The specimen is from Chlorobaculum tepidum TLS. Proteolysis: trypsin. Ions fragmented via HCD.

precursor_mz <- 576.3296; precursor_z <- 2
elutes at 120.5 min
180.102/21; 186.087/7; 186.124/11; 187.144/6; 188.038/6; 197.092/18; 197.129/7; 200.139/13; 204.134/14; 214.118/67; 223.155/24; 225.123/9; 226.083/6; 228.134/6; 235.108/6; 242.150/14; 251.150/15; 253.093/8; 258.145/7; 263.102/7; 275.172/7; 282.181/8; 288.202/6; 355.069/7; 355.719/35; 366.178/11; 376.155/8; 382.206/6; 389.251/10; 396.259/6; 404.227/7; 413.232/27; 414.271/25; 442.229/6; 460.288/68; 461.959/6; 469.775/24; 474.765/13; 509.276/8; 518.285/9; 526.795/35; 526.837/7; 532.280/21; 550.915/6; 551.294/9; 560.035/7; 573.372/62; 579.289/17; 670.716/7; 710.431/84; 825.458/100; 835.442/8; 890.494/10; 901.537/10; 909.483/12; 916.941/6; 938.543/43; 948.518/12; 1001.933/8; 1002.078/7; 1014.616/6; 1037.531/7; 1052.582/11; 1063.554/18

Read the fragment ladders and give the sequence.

For precursor m/z 576.3296 and charge 2+: neutral mass 1150.645 Da.

y fragments, read from the C-terminus, starting with one water and one proton (19.018):
y2 288.202: +269.184 = perhaps L/I + R (order unknown)
y3 389.251: +101.049 = T
y4 460.288: +71.037 = A
y5 573.372: +113.084 = L/I
y6 710.431: +137.059 = H
y7 825.458: +115.027 = D
y8 938.543: +113.085 = L/I
y9 1052.582: +114.039 = N
From the end of the y ladder to the whole peptide (MH+): 99.07 = V

We read the b series from the N-terminus, starting from a proton (1.007):
b2 214.118: +213.111 = perhaps G + R, or N + V (order unknown)
b4 442.229: +228.111 = perhaps D + L/I, or E + V, or M + P (order unknown)
b5 579.289: +137.060 = H

From these steps alone: VNLDHLAT{269.184}. Each L may be isoleucine.

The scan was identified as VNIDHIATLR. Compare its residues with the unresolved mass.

269.184 = LR (calculated 269.185)
The peptide's calculated mass is 1150.646 Da.

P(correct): 0.99
Peak labels: 288.202 [y2], 389.251 [y3], 460.288 [y4], 573.372 [y5], 710.431 [y6], 355.719 [y6^2], 825.458 [y7], 413.232 [y7^2], 938.543 [y8], 469.775 [y8^2], 1052.582 [y9], 526.795 [y9^2], 214.118 [b2], 442.229 [b4], 579.289 [b5], 382.206 [b7^2], 404.227 [y7-H2O^2], 518.285 [y9-NH3^2], 197.092 [b2-NH3], 186.124 [a2], 551.294 [a5], 200.139 [int NI-CO], 223.155 [int HI-CO], 228.134 [int NI], 251.150 [int HI], 253.093 [int DH], 366.178 [int IDH]